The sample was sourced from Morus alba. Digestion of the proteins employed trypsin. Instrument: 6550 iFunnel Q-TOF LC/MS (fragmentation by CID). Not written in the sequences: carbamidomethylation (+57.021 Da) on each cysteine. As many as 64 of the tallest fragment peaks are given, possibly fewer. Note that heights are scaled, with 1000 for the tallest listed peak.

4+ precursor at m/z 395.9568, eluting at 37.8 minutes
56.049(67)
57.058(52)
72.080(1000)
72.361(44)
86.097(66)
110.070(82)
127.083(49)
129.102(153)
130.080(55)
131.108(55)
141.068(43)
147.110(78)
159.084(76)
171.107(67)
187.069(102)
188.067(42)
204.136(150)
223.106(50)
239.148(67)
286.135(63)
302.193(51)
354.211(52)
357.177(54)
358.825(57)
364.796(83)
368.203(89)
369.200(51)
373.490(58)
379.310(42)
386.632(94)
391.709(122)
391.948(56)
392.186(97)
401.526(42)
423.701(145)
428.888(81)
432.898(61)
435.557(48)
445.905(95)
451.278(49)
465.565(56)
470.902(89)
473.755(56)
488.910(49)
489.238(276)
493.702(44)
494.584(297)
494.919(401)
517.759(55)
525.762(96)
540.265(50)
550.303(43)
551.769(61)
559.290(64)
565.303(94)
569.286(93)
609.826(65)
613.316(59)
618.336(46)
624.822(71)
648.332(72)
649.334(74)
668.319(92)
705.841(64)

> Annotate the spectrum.
y1+ 147.110, y2+ 204.136, y7++ 423.701, y11++ 648.332, y12++ 705.841, y12+++ 470.902, y13+++ 494.584, b3+ 286.135, b4+ 357.177, b7++ 368.203, b9++ 473.755, y1-H2O+ 129.102, Imm-V 72.080, Imm-L/I 86.097, Imm-H 110.070, y13+++ isotope 494.919

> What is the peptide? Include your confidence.
VADALKHPNWNMGK
Chance of being right: 99%
Could also be: none close